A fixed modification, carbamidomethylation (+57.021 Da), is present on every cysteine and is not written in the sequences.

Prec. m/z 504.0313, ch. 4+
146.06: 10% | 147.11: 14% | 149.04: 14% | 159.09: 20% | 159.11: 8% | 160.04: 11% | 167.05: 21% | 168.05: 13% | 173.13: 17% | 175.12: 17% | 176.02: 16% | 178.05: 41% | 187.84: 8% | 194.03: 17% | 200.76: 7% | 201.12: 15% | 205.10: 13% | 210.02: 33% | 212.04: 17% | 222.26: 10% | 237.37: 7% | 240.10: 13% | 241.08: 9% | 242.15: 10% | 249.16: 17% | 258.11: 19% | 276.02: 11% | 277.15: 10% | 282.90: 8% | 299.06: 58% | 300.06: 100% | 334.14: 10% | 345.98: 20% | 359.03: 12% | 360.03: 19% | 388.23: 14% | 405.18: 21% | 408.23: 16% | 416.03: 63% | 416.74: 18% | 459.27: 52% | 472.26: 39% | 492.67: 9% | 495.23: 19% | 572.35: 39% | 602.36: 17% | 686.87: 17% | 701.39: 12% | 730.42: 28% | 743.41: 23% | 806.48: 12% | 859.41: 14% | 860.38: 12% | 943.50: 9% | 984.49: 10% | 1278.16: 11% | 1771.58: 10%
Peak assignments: 175.12: y1 +R, 388.23: y3 +NV, 459.27: y4 +A, 572.35: y5 +L, 701.39: y6 +E, 408.23: b7^2, 943.50: b8 +Q, 472.26: b8^2
First choice: LHVHTVQQLQQELANVR
P(correct): 0.90
Calculated mass: 2012.0916 Da | Measured neutral mass: 2012.096 Da

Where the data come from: The biological material was derived from Arabidopsis thaliana. Arabidopsis plants expressing tagged URT1 or a mutant form (m1URT1) were used for immunoprecipitation with formaldehyde crosslinking, followed by LC-MS/MS to find URT1 interacting proteins. Tagged-URT1 pull-downs were compared with control pull-downs from Col-0 or GFP-only plants. The sample was digested using trypsin.